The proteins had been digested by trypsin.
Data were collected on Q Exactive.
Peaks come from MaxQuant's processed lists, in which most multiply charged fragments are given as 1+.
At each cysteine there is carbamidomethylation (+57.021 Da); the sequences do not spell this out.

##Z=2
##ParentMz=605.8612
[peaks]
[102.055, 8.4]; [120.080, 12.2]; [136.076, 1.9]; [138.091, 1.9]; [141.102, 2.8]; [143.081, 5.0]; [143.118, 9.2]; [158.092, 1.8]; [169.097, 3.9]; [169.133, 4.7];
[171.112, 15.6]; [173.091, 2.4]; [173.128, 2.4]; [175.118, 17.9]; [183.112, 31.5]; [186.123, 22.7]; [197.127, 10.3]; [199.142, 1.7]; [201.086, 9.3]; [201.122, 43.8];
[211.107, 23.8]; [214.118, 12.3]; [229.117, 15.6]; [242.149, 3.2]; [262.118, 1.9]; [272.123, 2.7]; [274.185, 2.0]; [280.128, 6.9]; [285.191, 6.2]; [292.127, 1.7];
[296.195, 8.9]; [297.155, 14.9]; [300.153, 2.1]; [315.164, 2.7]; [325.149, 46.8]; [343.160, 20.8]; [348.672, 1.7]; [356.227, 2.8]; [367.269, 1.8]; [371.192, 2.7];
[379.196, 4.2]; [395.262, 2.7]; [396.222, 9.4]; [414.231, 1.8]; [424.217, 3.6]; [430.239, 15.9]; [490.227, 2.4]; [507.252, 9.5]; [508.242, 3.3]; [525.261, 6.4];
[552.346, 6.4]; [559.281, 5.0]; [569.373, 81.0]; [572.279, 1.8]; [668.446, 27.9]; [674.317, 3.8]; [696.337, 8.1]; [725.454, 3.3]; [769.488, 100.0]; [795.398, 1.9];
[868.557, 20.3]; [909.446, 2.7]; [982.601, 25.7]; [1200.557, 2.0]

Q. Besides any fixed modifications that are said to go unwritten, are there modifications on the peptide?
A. Modifications to report: none.

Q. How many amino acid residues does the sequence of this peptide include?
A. 11 amino acid residues.

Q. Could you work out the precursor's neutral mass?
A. That works out to 1209.708 Da: (m/z − 1.00728) × 2.

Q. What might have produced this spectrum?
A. EVNVTVPVVVR
Assignment confidence: 0.99

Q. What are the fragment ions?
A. 102.055 is a1, 158.092 is y1-NH3, 169.133 is int VP-CO, 175.118 is y1, 186.123 is int VN-CO, 197.127 is int VP, 199.142 is int VV, 201.122 is a2, 211.107 is b2-H2O, 214.118 is int VN, 229.117 is b2, 274.185 is y2, 285.191 is y5²⁺, 296.195 is int VPV, 315.164 is a3, 325.149 is b3-H2O, 343.160 is b3, 356.227 is y3-NH3, 395.262 is int VPVV, 414.231 is int VNVT, 424.217 is b4-H2O, 525.261 is b5-H2O, 552.346 is y5-NH3, 569.373 is y5, 668.446 is y6, 769.488 is y7, 868.557 is y8, 982.601 is y9

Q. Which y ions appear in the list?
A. y1, y2, y5, y6, y7, y8 and y9.